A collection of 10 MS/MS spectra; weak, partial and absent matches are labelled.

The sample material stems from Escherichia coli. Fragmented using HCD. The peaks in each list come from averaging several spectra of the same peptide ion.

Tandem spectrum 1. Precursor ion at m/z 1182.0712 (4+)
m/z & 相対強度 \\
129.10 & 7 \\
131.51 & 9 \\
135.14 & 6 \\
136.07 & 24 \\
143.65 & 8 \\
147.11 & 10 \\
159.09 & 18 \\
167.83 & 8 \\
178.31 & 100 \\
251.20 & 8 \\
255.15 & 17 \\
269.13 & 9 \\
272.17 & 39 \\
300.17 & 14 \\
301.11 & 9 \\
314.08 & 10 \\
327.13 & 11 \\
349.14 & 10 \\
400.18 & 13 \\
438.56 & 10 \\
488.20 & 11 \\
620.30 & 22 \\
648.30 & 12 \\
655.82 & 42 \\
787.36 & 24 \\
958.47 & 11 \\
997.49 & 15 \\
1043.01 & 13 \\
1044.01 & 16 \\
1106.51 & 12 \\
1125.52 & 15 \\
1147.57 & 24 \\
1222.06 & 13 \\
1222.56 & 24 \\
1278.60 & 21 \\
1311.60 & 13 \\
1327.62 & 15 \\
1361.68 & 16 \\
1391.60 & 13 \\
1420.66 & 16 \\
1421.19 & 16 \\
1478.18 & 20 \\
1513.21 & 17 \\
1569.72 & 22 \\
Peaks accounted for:
655.82	b11++
272.17	a2
1147.57	y10
787.36	b6
136.07	imm Y
1222.56	b10-NH3
620.30	b10++
1278.60	y21++
159.09	imm W
1513.21	y26++
1361.68	y12
1420.66	y24++
997.49	b8
300.17	b2
1222.06	y20++
1043.01	y17++
488.20	internal DEKD
327.13	internal YY
349.14	internal NAY
147.11	y1
129.10	y1-H2O
Likeliest peptide: WLDEKDPLQNAYVQANGQVIN(+0.98)QDPYHYYTITESAEQELIK [favoured, 65%]; else WLDEKDPLQNAYVQAN(+0.98)GQVINQDPYHYYTITESAEQELIK [outside chance, 20%]; else something unlisted [outside chance, 15%]

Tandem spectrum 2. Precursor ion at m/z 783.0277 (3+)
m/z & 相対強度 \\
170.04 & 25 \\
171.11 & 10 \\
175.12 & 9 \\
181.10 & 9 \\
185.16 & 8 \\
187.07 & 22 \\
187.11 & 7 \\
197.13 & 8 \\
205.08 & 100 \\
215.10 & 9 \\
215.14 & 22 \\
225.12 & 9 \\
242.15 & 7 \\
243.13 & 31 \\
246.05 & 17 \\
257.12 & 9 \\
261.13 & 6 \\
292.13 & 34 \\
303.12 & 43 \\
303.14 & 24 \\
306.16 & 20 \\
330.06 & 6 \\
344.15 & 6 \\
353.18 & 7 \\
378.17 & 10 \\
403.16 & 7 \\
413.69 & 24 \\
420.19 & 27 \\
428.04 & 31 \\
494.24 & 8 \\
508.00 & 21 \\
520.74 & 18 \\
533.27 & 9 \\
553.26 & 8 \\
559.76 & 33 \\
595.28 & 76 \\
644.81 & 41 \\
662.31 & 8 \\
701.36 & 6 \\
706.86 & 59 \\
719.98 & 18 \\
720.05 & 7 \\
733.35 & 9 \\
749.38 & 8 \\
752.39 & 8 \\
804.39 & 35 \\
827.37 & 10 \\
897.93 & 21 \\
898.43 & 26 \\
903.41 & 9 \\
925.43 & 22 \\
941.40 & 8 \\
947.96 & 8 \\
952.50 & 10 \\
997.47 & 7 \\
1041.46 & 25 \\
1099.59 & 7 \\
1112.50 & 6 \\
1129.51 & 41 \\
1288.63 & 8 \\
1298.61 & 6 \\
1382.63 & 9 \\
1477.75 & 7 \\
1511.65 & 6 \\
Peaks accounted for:
205.08	y2
1129.51	y10
804.39	b7
292.13	b2
420.19	b3
187.07	y2-H2O
733.35	b6
903.41	y8
533.27	b4
662.31	b5
403.16	b3-NH3
344.15	internal LDD
Likeliest peptide: YQQLEAALDDAPENREEAVDA [probable, 90%]

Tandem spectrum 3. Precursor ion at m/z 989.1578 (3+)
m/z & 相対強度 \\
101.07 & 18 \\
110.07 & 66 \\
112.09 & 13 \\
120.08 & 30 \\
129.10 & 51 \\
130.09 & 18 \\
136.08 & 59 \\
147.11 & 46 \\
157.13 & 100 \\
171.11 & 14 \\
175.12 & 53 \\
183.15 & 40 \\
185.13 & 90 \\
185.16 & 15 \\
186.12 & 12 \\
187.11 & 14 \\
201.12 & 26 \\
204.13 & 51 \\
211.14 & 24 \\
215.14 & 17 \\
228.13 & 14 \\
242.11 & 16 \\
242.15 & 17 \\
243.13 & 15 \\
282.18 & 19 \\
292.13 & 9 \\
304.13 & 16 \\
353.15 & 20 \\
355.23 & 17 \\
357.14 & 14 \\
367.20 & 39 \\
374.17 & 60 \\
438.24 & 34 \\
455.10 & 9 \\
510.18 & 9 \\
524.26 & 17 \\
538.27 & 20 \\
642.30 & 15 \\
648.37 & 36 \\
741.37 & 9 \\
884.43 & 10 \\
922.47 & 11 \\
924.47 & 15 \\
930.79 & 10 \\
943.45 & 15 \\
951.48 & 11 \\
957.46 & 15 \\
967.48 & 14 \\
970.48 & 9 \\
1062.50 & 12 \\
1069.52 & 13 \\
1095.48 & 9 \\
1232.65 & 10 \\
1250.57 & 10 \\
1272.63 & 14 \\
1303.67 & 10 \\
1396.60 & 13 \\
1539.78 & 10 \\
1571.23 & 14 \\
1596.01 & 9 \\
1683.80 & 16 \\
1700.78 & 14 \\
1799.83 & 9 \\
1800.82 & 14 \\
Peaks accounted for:
157.13	a2
185.13	b2
110.07	imm H
136.08	imm Y
129.10	y1-H2O
204.13	y2
147.11	y1
183.15	internal PL-CO
367.20	y3
648.37	y6
438.24	y4
201.12	internal SL
211.14	internal PL
282.18	internal PLA
130.09	y1-NH3
101.07	imm Q
215.14	internal LE-CO
355.23	b4
304.13	internal GVM(+15.99)
943.45	y9
243.13	internal LE
1800.82	y17 M+1
1700.78	y16
187.11	y2-NH3
171.11	internal IG
186.12	y2-H2O
292.13	internal AYG
1799.83	y17
Likeliest peptide: AIIGVM(+15.99)VESHLVEGNQSLESGEPLAYGK plus a sodium ion in place of a proton (+21.982 Da), site not determined [probable, 90%]

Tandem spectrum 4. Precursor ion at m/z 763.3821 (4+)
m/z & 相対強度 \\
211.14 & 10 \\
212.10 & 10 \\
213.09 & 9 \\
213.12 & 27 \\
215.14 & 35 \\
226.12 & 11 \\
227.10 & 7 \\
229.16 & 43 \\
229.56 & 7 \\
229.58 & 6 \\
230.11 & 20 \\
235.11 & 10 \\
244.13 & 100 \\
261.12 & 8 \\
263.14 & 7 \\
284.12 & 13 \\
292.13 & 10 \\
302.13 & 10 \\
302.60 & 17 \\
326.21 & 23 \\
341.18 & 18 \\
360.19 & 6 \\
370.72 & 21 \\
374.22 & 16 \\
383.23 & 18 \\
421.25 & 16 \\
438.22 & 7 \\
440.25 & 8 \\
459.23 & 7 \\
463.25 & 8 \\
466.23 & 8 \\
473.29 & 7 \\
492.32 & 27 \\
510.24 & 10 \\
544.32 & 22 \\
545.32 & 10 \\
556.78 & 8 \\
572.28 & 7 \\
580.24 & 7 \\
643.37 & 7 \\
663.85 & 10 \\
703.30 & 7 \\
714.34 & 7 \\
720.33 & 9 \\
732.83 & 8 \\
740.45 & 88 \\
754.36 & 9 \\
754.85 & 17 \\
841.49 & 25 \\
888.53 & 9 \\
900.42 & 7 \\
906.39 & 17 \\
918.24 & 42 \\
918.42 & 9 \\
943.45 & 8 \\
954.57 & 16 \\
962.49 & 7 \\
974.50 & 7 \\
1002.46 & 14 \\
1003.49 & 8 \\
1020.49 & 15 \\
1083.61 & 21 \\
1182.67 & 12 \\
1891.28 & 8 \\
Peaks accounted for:
740.45	y8
841.49	y9
544.32	y6
1083.61	y11
370.72	y8++
230.11	internal TGA
906.39	b8
954.57	y10
374.22	y4
421.25	y9++
1002.46	b9-NH3
1182.67	y12
212.10	internal TGA-H2O
292.13	b2
545.32	y6 M+1
720.33	b6
473.29	y5
643.37	y7
703.30	b6-NH3
Likeliest peptide: YQNTNVEGIYAVGDN(+0.98)TGAVELTPVAVAAGR [probable, 90%]

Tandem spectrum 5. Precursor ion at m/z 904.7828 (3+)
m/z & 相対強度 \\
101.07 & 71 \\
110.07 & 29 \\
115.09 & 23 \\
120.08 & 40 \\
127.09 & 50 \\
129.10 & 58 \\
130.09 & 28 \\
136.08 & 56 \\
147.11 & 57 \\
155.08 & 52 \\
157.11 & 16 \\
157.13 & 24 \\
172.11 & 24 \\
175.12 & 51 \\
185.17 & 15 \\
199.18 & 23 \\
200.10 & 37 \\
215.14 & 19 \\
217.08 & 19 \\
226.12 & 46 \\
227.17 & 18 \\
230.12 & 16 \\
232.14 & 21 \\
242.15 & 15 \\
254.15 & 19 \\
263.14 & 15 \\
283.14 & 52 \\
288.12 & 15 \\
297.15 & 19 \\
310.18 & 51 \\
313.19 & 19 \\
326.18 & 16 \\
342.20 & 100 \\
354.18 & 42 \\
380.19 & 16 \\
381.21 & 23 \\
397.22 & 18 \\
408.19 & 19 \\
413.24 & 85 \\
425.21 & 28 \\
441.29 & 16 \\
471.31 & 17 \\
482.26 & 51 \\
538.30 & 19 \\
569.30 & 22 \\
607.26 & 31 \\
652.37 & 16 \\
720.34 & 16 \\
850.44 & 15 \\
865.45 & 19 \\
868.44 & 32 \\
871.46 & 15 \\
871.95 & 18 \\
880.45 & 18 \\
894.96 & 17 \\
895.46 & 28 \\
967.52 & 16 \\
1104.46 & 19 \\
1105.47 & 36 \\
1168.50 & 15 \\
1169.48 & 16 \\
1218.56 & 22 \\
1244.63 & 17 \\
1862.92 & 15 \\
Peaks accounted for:
101.07	imm Q
129.10	y1-H2O
147.11	y1
136.08	imm Y
283.14	b3
155.08	b2
482.26	y4
310.18	y2
127.09	a2
354.18	b4
868.44	y8
425.21	b5
130.09	y1-NH3
381.21	y3
297.15	internal PQA
408.19	b5-NH3
538.30	b6
397.22	a5
652.37	y6
326.18	a4
967.52	y9
288.12	internal SEA
850.44	y8-H2O
Likeliest peptide: GPQAALAEISGLDANSEVVSEAVTAYK plus a sodium ion in place of a proton (+21.982 Da), site not determined [probable, 90%]

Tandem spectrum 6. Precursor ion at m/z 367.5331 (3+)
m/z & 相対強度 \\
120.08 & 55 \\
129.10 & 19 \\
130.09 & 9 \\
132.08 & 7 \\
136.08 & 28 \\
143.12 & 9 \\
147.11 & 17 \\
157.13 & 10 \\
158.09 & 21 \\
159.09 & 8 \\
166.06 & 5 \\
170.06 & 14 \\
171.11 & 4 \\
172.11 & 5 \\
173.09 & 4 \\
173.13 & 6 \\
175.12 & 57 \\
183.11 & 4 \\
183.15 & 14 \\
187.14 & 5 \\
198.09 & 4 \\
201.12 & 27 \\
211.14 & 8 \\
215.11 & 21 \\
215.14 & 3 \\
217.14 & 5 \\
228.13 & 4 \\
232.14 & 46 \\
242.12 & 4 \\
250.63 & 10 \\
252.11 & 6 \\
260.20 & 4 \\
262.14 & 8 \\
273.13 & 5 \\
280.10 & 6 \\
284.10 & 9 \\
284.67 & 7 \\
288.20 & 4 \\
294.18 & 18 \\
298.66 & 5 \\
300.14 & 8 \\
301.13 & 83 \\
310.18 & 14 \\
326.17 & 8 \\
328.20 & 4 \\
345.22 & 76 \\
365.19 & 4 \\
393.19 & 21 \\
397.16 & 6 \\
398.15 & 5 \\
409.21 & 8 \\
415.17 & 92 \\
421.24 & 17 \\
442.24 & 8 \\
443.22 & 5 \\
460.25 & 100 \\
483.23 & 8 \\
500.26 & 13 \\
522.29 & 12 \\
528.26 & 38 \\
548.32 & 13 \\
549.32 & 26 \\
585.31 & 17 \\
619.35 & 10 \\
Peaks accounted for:
460.25	y4
415.17	b3
301.13	b2
345.22	y3
175.12	y1
232.14	y2
528.26	b4
136.08	imm Y
158.09	y1-NH3
215.11	y2-NH3
500.26	a4
143.12	internal IG-CO
442.24	y4-H2O
397.16	b3-H2O
252.11	internal HN
443.22	y4-NH3
398.15	b3-NH3
273.13	a2
365.19	internal HNL
171.11	internal IG
328.20	y3-NH3
228.13	internal NL
Likeliest peptide: YHNLLDIGR [secure, 99%]

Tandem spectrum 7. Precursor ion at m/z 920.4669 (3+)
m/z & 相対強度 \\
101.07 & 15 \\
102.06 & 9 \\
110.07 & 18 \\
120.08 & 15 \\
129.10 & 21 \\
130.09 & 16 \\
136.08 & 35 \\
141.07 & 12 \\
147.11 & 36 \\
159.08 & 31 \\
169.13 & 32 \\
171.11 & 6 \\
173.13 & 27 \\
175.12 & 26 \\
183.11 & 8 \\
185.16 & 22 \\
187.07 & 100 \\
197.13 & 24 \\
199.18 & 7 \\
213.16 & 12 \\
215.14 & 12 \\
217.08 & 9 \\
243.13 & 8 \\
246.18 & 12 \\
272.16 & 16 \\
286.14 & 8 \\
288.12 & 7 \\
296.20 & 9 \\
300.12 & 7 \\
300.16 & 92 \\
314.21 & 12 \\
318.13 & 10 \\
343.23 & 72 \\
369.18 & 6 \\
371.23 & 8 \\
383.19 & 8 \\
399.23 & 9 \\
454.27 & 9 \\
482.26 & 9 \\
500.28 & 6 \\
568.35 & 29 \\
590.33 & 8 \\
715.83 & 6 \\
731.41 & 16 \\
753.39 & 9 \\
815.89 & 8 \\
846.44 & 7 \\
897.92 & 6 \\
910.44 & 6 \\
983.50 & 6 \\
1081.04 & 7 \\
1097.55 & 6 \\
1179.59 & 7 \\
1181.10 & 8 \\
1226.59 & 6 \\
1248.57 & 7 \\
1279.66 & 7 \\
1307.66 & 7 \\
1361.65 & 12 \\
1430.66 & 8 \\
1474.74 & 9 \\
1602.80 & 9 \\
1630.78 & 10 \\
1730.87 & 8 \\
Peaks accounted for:
187.07	b2
300.16	b3
343.23	y3
147.11	y1
136.08	imm Y
169.13	internal PV-CO
159.08	a2
568.35	y5
197.13	internal PV
185.16	internal LV-CO
129.10	y1-H2O
110.07	imm H
731.41	y6
272.16	a3
130.09	y1-NH3
101.07	imm Q
213.16	internal LV
246.18	y2
1361.65	y11
314.21	internal LVT
215.14	internal TL
318.13	internal SET
399.23	b4
217.08	internal SE
482.26	b5-H2O
296.20	internal LVT-H2O
454.27	y4-NH3
102.06	imm E
1474.74	y12
1602.80	y13
371.23	a4
1730.87	y14
243.13	internal EL
1181.10	y20++
300.12	internal SET-H2O
1081.04	y18++
846.44	y7
1248.57	y10
1097.55	y9
500.28	b5
983.50	y8
Likeliest peptide: GELVTVSETLQQILENHDYPQPVK and a sodium ion in place of a proton (+21.982 Da), position not fixed by the fragments [secure, 99%]

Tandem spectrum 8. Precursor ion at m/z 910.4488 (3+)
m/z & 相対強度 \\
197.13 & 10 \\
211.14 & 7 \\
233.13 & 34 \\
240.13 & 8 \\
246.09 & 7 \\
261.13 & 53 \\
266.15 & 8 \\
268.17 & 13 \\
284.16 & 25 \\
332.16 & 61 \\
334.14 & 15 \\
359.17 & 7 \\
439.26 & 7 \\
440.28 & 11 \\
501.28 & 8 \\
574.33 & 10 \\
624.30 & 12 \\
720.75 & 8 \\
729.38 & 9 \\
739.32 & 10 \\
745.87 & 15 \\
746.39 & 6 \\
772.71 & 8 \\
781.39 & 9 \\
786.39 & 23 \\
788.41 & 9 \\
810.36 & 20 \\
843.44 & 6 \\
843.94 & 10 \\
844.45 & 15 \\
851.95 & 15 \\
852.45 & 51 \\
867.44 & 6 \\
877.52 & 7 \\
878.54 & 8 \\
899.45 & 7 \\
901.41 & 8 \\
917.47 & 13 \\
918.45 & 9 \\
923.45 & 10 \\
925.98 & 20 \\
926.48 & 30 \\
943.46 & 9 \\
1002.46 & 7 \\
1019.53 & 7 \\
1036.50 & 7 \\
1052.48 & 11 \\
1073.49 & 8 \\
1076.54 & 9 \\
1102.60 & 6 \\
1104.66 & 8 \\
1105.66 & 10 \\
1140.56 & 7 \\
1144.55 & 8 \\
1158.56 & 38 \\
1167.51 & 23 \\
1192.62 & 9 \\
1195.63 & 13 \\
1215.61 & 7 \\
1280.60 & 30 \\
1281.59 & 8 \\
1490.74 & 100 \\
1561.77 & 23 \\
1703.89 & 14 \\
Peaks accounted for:
852.45	y16++
926.48	y17++ M+1
925.98	y17++
844.45	y16-NH3++ M+1
334.14	b3-H2O
1703.89	y16
917.47	y17-NH3++
843.94	y16-NH3++
1105.66	y10 M+1
1104.66	y10
878.54	y7 M+1
877.52	y7
439.26	y7++
843.44	y16-H2O++
Likeliest peptide: YSTVQNWFPGDN(+0.98)NTGGILNFVTKR [outside chance, 35%]; else YSTVQNWFPGDNN(+0.98)TGGILNFVTKR [outside chance, 20%]; else something unlisted [uncertain, 45%]

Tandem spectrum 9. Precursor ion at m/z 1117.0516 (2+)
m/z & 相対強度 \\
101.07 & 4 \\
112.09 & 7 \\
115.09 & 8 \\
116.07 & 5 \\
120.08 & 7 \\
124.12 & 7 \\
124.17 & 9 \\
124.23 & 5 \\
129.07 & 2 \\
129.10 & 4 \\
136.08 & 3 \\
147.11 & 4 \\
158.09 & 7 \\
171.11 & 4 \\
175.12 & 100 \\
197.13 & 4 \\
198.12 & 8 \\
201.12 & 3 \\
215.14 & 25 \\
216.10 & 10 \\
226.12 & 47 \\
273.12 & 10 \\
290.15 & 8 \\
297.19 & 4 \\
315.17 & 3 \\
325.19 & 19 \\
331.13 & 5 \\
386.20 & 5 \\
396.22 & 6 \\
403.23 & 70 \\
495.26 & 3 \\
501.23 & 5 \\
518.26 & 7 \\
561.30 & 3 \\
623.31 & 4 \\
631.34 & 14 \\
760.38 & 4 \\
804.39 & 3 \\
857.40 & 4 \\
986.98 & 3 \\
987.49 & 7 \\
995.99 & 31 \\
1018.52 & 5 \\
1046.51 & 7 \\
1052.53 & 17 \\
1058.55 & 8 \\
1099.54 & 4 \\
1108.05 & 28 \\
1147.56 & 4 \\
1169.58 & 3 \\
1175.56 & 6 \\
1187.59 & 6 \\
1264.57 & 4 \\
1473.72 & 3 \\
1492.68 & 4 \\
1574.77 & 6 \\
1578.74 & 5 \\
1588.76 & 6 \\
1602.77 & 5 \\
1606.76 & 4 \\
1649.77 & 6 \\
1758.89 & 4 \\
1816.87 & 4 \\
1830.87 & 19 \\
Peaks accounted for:
175.12	y1
403.23	y3
226.12	internal PQ
1108.05	p-H2O++
1830.87	b17
325.19	internal PQV
631.34	y5
273.12	y2-NH3
216.10	internal AGS
1058.55	y9
198.12	internal PQ-CO
290.15	y2
518.26	y4
112.09	imm R-NH3
1046.51	b10
158.09	y1-NH3
1175.56	b11
1574.77	a15
396.22	internal PQVA
1187.59	y10
501.23	y4-NH3
1602.77	b15
1018.52	a10
386.20	y3-NH3
1147.56	a11
171.11	internal VA
857.40	y7-NH3
101.07	imm Q
760.38	y6
1473.72	b14
315.17	internal VAGS
201.12	internal SL
1169.58	y10-H2O
804.39	b8
129.07	internal AG
Likeliest peptide: EIPQVAGSLEEALNELDLDR and a sodium ion in place of a proton (+21.982 Da), position not fixed by the fragments [secure, 98%]

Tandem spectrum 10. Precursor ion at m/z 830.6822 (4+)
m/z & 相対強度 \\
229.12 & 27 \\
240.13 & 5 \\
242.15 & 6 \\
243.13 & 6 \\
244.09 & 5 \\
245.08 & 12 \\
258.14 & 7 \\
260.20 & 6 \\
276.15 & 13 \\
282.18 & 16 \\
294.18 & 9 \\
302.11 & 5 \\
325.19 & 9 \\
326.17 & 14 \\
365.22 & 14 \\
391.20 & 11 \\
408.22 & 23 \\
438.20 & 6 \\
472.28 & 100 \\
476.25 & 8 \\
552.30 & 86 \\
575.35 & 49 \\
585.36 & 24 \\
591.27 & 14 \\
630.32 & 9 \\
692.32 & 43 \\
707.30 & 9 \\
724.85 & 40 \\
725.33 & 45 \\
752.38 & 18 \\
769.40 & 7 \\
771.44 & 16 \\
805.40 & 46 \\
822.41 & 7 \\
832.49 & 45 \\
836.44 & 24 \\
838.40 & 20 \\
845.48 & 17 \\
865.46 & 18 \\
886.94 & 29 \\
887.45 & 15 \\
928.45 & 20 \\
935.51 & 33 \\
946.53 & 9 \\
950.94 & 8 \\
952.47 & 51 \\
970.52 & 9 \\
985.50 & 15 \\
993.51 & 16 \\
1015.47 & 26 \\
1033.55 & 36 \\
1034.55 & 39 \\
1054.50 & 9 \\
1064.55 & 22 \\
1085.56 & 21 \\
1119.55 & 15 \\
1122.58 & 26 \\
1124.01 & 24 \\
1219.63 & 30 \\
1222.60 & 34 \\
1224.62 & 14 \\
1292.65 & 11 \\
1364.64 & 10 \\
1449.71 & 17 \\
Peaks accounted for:
575.35	y5
724.85	b13++
1034.55	y9 M+1
1033.55	y9
1222.60	b11
1219.63	y10
282.18	internal PIA
985.50	b18-H2O++
887.45	b16++
326.17	internal PN(+0.98)L
365.22	y3
1364.64	b24-NH3++
294.18	y2
1054.50	b9
946.53	y8
Likeliest peptide: YLHTLHTMGPAPEPN(+0.98)LTILWSEELPIAFK [probable, 90%]